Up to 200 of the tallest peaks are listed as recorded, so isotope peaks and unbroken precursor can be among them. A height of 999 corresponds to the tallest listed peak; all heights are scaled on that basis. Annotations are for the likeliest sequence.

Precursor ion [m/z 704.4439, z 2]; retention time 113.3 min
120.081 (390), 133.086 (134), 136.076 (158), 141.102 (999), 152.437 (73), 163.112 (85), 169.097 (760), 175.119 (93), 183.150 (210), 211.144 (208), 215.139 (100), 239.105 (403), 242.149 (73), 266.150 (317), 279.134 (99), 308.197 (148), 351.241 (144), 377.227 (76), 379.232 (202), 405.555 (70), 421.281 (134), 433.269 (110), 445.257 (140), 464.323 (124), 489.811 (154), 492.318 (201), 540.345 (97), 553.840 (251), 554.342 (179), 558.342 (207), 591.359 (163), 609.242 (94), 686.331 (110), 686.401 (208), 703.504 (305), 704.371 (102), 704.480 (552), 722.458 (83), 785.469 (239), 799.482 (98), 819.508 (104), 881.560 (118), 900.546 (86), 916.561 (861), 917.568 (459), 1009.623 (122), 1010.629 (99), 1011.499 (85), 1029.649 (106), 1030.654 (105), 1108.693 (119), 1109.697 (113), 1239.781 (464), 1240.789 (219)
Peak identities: [(722.458, "y6"), (819.508, "y7"), (916.561, "y8"), (1029.649, "y9"), (1239.781, "y11"), (169.097, "b2"), (266.150, "b3"), (379.232, "b4"), (492.318, "b5"), (141.102, "a2"), (351.241, "a4"), (464.323, "a5"), (183.150, "int. PI-CO"), (211.144, "int. PI"), (242.149, "int. LQ"), (308.197, "int. PPI"), (421.281, "int. PPIL"), (445.257, "int. LPPH"), (558.342, "int. PPHLL"), (686.401, "int. PPHLLQ"), (917.568, "y8 isotope"), (1030.654, "y9 isotope"), (1240.789, "y11 isotope")]
First choice: APPILPPHLLQVI
Estimated confidence: 90%
Elemental formula: C69H114N16O15; Theoretical neutral mass: 1406.8650 Da; Bond coverage: 6 of 12; Measured neutral mass: 1406.873 Da

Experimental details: Material from Homo sapiens was analysed. The protein sample was treated with trypsin for digestion. The mass spectrometer used was Q Exactive HF, with HCD as the fragmentation method.